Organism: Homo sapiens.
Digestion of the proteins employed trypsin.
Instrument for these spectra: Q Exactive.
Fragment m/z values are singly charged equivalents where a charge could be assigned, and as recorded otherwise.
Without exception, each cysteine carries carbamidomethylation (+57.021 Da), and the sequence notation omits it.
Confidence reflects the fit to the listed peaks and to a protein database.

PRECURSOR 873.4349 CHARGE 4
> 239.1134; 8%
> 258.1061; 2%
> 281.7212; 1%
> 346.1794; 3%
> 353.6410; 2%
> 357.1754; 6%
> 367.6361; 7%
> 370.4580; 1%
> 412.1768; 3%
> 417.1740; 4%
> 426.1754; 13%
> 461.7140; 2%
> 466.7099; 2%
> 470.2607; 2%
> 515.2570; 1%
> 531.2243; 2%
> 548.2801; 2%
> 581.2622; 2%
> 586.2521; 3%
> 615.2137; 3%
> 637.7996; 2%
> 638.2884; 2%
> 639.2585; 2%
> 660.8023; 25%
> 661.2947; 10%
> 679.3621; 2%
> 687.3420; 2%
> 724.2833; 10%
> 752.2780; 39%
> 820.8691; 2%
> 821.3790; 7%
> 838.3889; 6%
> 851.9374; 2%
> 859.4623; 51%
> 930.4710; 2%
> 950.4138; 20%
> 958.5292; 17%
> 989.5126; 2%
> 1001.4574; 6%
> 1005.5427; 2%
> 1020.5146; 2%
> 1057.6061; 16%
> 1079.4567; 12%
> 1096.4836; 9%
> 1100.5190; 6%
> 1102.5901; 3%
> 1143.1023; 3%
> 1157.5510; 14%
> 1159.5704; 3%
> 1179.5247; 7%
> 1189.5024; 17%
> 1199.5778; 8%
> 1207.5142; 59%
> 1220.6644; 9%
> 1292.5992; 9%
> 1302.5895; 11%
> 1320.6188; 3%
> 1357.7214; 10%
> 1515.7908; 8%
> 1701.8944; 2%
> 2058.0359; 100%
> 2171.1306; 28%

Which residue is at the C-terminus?
Arginine (R).

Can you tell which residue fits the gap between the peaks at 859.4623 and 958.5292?
Delta = 99.0669; match: valine (V) (residue mass 99.0684).

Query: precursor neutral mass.
3489.710 Da, i.e. (m/z − 1.00728) × 4.

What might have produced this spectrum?
HTTCN(+0.98)HVVEQLLPTSAWGTHYVVPTLASQSR
Confidence: highly likely

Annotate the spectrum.
548.2801: y5
859.4623: y8
958.5292: y9
1057.6061: y10
1220.6644: y11
1357.7214: y12
679.3621: y12(2+)
1515.7908: y14
930.4710: y17(2+)
2058.0359: y19
2171.1306: y20
239.1134: b2
615.2137: b5
752.2780: b6
426.1754: b7(2+)
950.4138: b8
1079.4567: b9
1207.5142: b10
660.8023: b11(2+)
1020.5146: y19-18(2+)
367.6361: b6-18(2+)
417.1740: b7-18(2+)
466.7099: b8-18(2+)
531.2243: b9-18(2+)
1189.5024: b10-18
1302.5895: b11-18
724.2833: a6
1179.5247: a10
258.1061: int. EQ
357.1754: int. VEQ
470.2607: int. VEQL

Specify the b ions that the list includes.
b2, b5, b6, b7, b8, b9, b10 and b11.

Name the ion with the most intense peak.
Peak at m/z 2058.0359, assigned y19: the last 19 residues (PTSAWGTHYVVPTLASQSR), charge 1+.

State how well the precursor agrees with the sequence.
With a calculated m/z of 873.4348, the error comes to +0.2 ppm.

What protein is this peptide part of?
IgGFc-binding protein (FCGBP, Q9Y6R7), residues 232 to 262.